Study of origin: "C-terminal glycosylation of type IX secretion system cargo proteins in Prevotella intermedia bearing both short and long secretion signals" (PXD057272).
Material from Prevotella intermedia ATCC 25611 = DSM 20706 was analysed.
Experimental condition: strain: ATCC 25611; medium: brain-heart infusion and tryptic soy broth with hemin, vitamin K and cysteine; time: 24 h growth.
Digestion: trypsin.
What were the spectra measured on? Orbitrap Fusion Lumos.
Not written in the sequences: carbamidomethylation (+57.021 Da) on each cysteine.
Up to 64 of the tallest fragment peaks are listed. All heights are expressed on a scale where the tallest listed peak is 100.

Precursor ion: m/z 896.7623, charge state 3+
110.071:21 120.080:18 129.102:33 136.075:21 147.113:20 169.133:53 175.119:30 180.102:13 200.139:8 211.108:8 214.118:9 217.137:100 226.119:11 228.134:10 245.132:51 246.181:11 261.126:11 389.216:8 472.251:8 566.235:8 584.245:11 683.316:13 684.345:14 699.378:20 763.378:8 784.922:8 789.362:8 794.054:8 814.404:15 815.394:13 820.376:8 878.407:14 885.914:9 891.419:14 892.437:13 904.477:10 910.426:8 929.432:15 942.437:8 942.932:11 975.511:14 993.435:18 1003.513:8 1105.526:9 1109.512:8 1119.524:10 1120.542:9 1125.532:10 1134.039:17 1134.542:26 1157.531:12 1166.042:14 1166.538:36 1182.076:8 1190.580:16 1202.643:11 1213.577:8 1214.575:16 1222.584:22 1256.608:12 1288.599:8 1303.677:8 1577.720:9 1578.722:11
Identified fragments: y1 +R at 175.119 | y3 +VD at 389.216 | y6 +NIM(+15.99) at 763.378 | y7 +D at 878.407 | y8 +D at 993.435 | y15 2+ at 942.437 | y20 2+ at 1166.042 | y21 2+ +L at 1222.584 | y21 3+ at 815.394 | b2 +IM at 245.132 | y4-CH4SO at 472.251 | y6-CH4SO at 699.378 | y7-CH4SO at 814.404 | y8-CH4SO at 929.432 | y13-CH4SO at 1577.720 | y20-CH4SO 2+ at 1134.039 | y20-NH3 2+ at 1157.531 | y21-CH4SO 2+ at 1190.580 | y21-H2O 2+ at 1213.577 | a2 at 217.137 | int LGG at 228.134 | imm F at 120.080 | imm Y at 136.075 | y15 2+ isotope at 942.932 | y20-CH4SO 2+ isotope at 1134.542 | y20 2+ isotope at 1166.538 | y13-CH4SO isotope at 1578.722
Hits:
* IMLGGSFVNKYENNKDDNIM(+15.99)VDR | probable, 90%
Molecular formula: C114H182N32O39S2; Bonds covered: 8 of 22; Observed mass: 2687.265 Da